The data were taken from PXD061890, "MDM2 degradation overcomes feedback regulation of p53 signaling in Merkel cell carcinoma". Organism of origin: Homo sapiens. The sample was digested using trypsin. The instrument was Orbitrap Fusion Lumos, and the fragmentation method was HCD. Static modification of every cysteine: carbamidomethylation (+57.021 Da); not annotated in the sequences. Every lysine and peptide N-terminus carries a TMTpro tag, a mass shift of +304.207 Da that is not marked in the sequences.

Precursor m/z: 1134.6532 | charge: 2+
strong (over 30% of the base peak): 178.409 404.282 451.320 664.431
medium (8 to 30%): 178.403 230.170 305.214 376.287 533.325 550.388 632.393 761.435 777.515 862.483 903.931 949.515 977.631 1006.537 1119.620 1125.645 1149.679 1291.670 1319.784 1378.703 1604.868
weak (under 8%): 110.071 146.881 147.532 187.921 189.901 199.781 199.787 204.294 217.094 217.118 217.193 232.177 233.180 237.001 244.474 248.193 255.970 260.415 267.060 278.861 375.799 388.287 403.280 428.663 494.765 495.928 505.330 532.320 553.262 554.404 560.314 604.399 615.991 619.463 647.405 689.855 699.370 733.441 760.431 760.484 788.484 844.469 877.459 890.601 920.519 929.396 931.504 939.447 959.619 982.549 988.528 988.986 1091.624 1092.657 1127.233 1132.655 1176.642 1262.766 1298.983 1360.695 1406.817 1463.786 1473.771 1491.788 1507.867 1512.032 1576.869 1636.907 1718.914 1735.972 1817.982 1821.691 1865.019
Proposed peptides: {"VEVETSGIGDSLLNVK": "99%"}
PTMs: only the fixed ones
Precursor mass error: +2.1 ppm
Share of listed intensity explained: 70%
Bonds covered: 15 of 15
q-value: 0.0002
Protein match: Zinc finger CCCH domain-containing protein 11A (ZC3H11A, O75152)
Position in protein: 620-635
Organism: Homo sapiens
Order taken from the database: none
Peaks accounted for:
  451.320 y1
  550.388 y2
  664.431 y3
  777.515 y4
  890.601 y5
  977.631 y6
  1092.657 y7
  1149.679 y8
  1262.766 y9
  1319.784 y10
  1406.817 y11
  1507.867 y12
  1636.907 y13
  1735.972 y14
  1865.019 y15
  404.282 b1
  533.325 b2
  632.393 b3
  761.435 b4
  862.483 b5
  949.515 b6
  1006.537 b7
  1119.620 b8
  1176.642 b9
  1291.670 b10
  1378.703 b11
  1491.788 b12
  1604.868 b13
  1718.914 b14
  1817.982 b15
  647.405 y3-NH3
  760.484 y4-NH3
  959.619 y6-H2O
  1132.655 y8-NH3
  844.469 b5-H2O
  931.504 b6-H2O
  988.528 b7-H2O
  1360.695 b11-H2O
  1473.771 b12-H2O
  376.287 a1
  505.330 a2
  604.399 a3
  733.441 a4
  1091.624 a8
  1463.786 a12
  1576.869 a13
  1125.645 parent-H2O^2+
  305.214 whole tag